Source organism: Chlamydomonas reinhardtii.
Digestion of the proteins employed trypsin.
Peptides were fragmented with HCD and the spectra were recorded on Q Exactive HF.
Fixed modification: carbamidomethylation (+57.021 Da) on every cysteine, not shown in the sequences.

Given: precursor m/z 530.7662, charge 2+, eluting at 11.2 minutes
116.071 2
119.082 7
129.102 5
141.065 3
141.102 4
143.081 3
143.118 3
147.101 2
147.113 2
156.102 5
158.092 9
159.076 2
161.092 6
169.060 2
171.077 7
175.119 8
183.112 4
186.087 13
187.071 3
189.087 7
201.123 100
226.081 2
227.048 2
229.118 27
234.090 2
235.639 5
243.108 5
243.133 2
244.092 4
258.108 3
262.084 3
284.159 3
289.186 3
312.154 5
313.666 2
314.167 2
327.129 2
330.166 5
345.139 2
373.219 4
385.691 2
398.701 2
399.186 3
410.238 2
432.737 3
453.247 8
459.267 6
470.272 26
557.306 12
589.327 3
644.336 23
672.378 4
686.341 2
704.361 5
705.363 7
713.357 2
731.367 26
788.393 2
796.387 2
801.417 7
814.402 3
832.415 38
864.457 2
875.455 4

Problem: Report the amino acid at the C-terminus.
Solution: Arginine, R.

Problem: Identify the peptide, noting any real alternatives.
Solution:
1. DITSSSPPTR (99%)

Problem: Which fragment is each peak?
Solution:
ion	m/z
y1-NH3	158.092
int(TS-CO)	161.092
int(TS-H2O)	171.077
y1	175.119
int(TS)	189.087
a2	201.123
b2	229.118
b3-H2O	312.154
y6-H2O++	313.666
b3	330.166
y3	373.219
b4-H2O	399.186
y4-NH3	453.247
y4	470.272
y5	557.306
y6	644.336
y7-H2O	713.357
y7	731.367
y8-H2O	814.402
y8	832.415

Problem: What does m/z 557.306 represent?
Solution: m/z 557.306 is assigned as y5, that is, the last 5 residues (SPPTR), charge 1+.